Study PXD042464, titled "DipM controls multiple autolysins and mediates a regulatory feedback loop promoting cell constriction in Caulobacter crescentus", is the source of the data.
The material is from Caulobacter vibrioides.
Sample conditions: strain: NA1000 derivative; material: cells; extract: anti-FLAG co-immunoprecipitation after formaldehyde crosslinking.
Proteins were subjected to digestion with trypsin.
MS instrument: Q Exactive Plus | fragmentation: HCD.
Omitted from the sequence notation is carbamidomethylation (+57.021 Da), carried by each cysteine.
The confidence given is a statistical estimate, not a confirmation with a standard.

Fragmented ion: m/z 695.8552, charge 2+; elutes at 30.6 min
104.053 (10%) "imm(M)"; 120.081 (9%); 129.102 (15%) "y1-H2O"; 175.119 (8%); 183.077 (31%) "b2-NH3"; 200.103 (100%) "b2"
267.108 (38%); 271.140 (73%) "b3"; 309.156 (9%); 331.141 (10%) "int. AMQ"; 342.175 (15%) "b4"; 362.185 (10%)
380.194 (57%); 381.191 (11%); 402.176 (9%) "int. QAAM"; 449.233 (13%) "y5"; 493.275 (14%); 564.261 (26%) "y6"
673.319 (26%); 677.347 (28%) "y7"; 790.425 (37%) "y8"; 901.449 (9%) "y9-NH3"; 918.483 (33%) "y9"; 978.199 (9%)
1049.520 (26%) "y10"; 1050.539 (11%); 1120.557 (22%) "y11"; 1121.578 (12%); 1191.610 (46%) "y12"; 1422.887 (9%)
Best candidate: AQAAMQLIDSGSAK
Conf.: confident, 99%
Also possible: none
Modified residues: none | Mass error: +2.6 ppm | Cleavages seen: 8 of 13 | Protein match: Conserved hypothetical membrane protein (CCNA_01724, A0A0H3C8N5) | Residues: 206-219 | Stretches of unproven order: A1-Q2, S10-K14